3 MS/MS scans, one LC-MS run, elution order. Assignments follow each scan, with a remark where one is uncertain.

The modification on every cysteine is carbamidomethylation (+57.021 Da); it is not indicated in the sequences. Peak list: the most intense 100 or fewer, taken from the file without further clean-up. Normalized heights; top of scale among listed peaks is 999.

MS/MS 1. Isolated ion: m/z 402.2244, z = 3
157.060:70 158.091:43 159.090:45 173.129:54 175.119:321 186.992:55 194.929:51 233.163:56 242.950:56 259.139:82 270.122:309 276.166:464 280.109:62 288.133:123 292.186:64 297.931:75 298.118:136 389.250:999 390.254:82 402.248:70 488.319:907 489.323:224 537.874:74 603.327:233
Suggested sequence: AM(ox)GRVGEVITR
Assignment confidence: 0.60
Also possible: none
Explained peaks: 158.09: y1-17, 175.12: y1, 259.14: y2-17, 276.17: y2, 389.25: y3, 390.25: y3 isotope, 488.32: y4, 489.32: y4 isotope

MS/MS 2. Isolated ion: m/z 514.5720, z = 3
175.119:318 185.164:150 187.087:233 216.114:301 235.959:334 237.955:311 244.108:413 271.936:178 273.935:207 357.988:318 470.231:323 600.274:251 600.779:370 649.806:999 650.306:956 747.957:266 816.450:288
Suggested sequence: GWVMEPVEQTTSR, carrying a sodium ion in place of a proton (+21.982 Da) at an undetermined site
Assignment confidence: 0.40
Also possible: none
Explained peaks: 175.12: y1, 216.11: a2, 244.11: b2, 470.23: y8^2, 600.27: y10^2, 600.78: y10^2 isotope, 649.81: y11^2, 650.31: y11^2 isotope

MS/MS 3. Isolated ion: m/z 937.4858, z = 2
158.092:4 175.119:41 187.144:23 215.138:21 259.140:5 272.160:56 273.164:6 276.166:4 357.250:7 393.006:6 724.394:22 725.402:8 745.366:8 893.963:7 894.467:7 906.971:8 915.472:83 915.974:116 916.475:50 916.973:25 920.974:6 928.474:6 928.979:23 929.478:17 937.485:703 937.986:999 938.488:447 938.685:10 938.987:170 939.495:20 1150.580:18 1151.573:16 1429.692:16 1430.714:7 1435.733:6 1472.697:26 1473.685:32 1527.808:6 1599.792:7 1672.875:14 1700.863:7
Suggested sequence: TLGLPTGPYVEALTYTR + a sodium ion in place of a proton (+21.982 Da) (site open)
Assignment confidence: 0.40
Also possible: none
Explained peaks: 158.09: y1-17, 175.12: y1, 187.14: a2, 215.14: b2, 259.14: y2-17, 272.16: b3, 273.16: b3 isotope, 276.17: y2, 724.39: y6, 725.40: y6 isotope, 745.37: y13^2, 928.47: parent-18^2, 928.98: parent-17^2, 929.48: parent-17^2 isotope, 937.49: parent^2, 937.99: parent^2 isotope, 938.49: parent^2 2nd isotope, 938.99: parent^2 3rd isotope, 1150.58: b11, 1435.73: b14, 1472.70: y13-17

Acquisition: Two marine Synechococcus strains, an oceanic isolate (clade II) and a coastal isolate (clade CB5), were acclimated in semi-continuous triplicate cultures to iron-replete or iron-limited conditions at 27°C and 30°C to study how warming and iron limitation jointly shape physiology and the proteome. Proteomes were compared between temperature and iron treatments within each strain. Sample details: organism: Synechococcus sp; material: cells; medium: Aquil synthetic seawater. Peptides were produced with trypsin as the protease. Recorded on Q Exactive.